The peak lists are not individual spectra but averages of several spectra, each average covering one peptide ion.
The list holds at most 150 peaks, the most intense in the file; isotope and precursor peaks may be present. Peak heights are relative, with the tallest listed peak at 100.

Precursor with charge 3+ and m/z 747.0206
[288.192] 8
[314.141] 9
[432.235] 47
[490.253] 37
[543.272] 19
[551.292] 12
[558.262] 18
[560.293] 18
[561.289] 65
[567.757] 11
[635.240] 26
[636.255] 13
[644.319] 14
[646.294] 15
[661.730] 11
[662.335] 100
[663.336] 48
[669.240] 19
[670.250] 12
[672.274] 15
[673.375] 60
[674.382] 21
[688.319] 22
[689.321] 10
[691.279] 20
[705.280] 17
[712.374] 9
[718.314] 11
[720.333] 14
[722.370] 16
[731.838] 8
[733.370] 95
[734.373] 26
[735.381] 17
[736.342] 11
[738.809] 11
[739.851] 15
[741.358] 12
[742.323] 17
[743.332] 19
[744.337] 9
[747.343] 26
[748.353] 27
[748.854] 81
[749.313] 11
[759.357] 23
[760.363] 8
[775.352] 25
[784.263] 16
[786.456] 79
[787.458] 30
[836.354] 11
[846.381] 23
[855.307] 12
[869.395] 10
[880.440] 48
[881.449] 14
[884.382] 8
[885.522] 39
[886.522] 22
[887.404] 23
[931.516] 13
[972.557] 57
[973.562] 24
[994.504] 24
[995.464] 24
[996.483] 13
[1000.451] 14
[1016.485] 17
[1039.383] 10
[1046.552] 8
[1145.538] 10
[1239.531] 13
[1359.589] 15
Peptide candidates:
1. GLGSSTANAQLDEDFATASDLR: 99%
Modifications: none | Molecular formula: C92H147N27O38 | Bond coverage: 10 of 21
Fragment matches: 314.141 internal-NAQ, 490.253 y4, 543.272 y5-H2O, 561.289 y5, 644.319 y6-H2O, 662.335 y6, 663.336 y6 13C, 688.319 b8, 689.321 b8 13C, 731.838 y13-H2O++, 733.370 y7, 734.373 y7 13C, 735.381 y7 13C2, 742.323 b9-NH3, 759.357 b9, 760.363 b9 13C, 869.395 b10-H2O, 880.440 y8, 881.449 y8 13C, 887.404 b10, 995.464 y9, 996.483 y9 13C, 1239.531 y11, 1359.589 b14

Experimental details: The biological material was derived from Zea mays. MS/MS fragmentation: CID.